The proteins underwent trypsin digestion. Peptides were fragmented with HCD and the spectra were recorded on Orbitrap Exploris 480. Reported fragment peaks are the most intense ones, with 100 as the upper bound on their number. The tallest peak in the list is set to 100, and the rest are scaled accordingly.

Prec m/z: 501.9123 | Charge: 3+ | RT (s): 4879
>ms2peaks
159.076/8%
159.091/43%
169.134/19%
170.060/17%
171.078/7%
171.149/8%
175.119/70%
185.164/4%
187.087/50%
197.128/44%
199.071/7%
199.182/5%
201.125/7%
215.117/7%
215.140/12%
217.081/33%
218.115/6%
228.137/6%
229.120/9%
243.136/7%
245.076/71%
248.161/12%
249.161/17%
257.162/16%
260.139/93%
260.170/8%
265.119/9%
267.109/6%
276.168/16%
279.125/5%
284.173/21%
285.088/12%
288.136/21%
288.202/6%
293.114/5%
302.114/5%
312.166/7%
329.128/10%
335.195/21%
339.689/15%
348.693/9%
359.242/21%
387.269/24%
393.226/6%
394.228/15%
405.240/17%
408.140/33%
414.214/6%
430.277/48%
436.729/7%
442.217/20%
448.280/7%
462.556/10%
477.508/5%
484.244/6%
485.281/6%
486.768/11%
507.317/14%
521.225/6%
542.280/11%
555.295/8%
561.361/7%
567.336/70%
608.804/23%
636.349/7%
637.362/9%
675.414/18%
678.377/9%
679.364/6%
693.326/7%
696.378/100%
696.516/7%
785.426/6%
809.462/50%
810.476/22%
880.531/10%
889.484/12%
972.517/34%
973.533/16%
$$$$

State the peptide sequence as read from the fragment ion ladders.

The precursor is at m/z 501.9123, its charge is 3+, and its neutral mass is 1502.715 Da.

y series, read from the C-terminus, starting from water plus a proton (19.018):
y1 175.119: +156.101 = R
y2 288.202: +113.083 = L/I
y3 359.242: +71.040 = A
y4 430.277: +71.035 = A
y5 567.336: +137.059 = H
y6 696.378: +129.042 = E
y7 809.462: +113.084 = L/I
y8 972.517: +163.055 = Y
From the last y ion to the intact peptide (MH+): 531.21 = a gap that this step does not resolve

The steps fix <531.21>YLEHAALR, where a mass stands for residues that they leave open. L = Leu or Ile.

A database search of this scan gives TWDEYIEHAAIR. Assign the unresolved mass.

Gap 531.21 -> TWDE (531.197)
Calculated mass 1502.715 Da; observed 1502.715 Da.

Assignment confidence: confident
Peak identities:
159.09: W immonium
175.12: y1
215.14: int(IE-CO)
217.08: int(DE-CO)
243.14: int(IE)
245.08: int(DE)
260.14: a2
265.12: int(EY-CO)
267.11: int(EH)
284.17: y5²⁺
288.14: b2
288.20: y2
293.11: int(EY)
302.11: int(WD)
339.69: y6-H2O²⁺
348.69: y6²⁺
359.24: y3
393.23: int(HAAI)
405.24: y7²⁺
408.14: int(DEY)
430.28: y4
486.77: y8²⁺
521.23: int(DEYI)
542.28: y9-H2O²⁺
567.34: y5
608.80: y10²⁺
678.38: y6-H2O
693.33: y11-NH3²⁺
696.38: y6
809.46: y7
972.52: y8